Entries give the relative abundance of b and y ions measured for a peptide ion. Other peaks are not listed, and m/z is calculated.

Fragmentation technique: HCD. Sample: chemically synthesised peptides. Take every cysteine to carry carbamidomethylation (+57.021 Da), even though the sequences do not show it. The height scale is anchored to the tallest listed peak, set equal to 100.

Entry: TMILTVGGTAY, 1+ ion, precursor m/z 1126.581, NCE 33
182.081: 2 = y1
233.095: 90 = b2
253.118: 7 = y2
346.180: 100 = b3
354.166: 3 = y3
459.264: 33 = b4
468.209: 6 = y5
560.311: 31 = b5
567.277: 13 = y6
659.380: 9 = b6
668.325: 6 = y7
716.401: 8 = b7
773.423: 3 = b8
781.409: 5 = y8

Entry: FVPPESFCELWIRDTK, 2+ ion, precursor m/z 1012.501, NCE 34
147.113: 2 = y1
247.144: 2 = b2
248.160: 4 = y2
519.289: 6 = y4
632.373: 3 = y5
727.858: 5 = y11^2
792.380: 3 = y12^2
818.452: 6 = y6
840.906: 28 = y13^2
889.433: 100 = y14^2
931.536: 6 = y7
1060.579: 5 = y8
1220.609: 8 = y9
1367.678: 6 = y10
1454.710: 8 = y11
1583.752: 5 = y12
1680.805: 13 = y13
1777.858: 7 = y14

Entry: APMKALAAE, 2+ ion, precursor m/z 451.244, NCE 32
148.060: 100 = y1
169.097: 15 = b2
219.098: 44 = y2
290.135: 4 = y3
300.138: 4 = b3
306.681: 6 = b6^2
342.199: 7 = b7^2
403.219: 2 = y4
415.726: 35 = y8^2
428.233: 16 = b4
474.256: 2 = y5
499.270: 18 = b5
602.351: 16 = y6
612.354: 28 = b6
683.391: 42 = b7
733.391: 22 = y7
754.428: 10 = b8
830.444: 5 = y8

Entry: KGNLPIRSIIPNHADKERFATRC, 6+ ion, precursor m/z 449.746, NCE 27
179.048: 12 = y1
300.167: 16 = b3
390.248: 2 = b7^2
405.706: 2 = y6^2
413.251: 5 = b4
433.764: 15 = b8^2
464.226: 15 = y11^3
470.227: 2 = y7^2
490.306: 51 = b9^2
502.241: 10 = y12^3
510.303: 3 = b5
534.274: 13 = y8^2
534.592: 100 = y13^3
572.286: 2 = y14^3
591.788: 7 = y9^2
627.306: 16 = y10^2
695.836: 18 = y11^2
752.857: 6 = y12^2
801.384: 4 = y13^2
866.521: 2 = b8

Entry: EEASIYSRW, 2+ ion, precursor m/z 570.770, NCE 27
205.097: 7 = y1
259.092: 19 = b2
330.130: 4 = b3
361.198: 3 = y2
362.692: 4 = y5^2
417.162: 3 = b4
441.727: 1 = y7^2
448.230: 25 = y3
611.294: 100 = y4
724.378: 32 = y5
811.410: 37 = y6
882.447: 41 = y7
1011.489: 2 = y8